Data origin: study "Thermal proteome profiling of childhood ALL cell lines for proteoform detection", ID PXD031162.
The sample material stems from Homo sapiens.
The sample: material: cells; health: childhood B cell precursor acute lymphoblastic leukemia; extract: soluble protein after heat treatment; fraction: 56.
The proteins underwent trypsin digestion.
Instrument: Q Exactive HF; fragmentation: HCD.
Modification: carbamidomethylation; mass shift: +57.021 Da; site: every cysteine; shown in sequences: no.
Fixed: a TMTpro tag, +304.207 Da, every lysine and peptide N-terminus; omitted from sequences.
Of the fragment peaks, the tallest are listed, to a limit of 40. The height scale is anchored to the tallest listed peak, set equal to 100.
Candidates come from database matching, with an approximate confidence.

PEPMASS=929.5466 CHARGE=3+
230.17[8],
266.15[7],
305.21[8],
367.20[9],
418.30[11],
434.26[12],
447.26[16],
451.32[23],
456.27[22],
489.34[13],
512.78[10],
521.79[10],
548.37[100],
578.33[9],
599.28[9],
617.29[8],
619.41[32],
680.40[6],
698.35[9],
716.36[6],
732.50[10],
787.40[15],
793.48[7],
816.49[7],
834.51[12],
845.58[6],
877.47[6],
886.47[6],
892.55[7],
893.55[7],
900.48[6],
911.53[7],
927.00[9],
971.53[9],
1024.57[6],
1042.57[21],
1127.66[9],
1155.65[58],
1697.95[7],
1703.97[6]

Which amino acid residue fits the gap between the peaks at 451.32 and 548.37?
The spacing of 97.05 matches proline (P), whose residue mass is 97.05.

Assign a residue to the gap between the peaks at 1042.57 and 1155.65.
The peaks are 113.08 apart, matching leucine or isoleucine (L/I) with residue mass 113.08.

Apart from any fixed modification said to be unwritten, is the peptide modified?
No reportable modification.

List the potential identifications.
IAPSHTMIPPATYSVALLAPK - 0.99

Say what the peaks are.
| m/z | ion |
|---|---|
| 266.15 | PPA internal |
| 305.21 | tag ion |
| 367.20 | PPAT internal |
| 418.30 | b1 |
| 447.26 | b6-H2O++ |
| 451.32 | y1 |
| 456.27 | b6++ |
| 489.34 | b2 |
| 512.78 | b7-H2O++ |
| 521.79 | b7++ |
| 548.37 | y2 |
| 578.33 | b8++ |
| 617.29 | PPATYS internal |
| 619.41 | y3 |
| 816.49 | y13++ |
| 845.58 | y5 |
| 877.47 | b14-H2O++ |
| 886.47 | b14++ |
| 911.53 | b6 |
| 927.00 | b15-H2O++ |
| 971.53 | b16++ |
| 1042.57 | b7 |
| 1127.66 | a8 |
| 1155.65 | b8 |

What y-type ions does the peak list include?
y1, y2, y3, y5 and y13.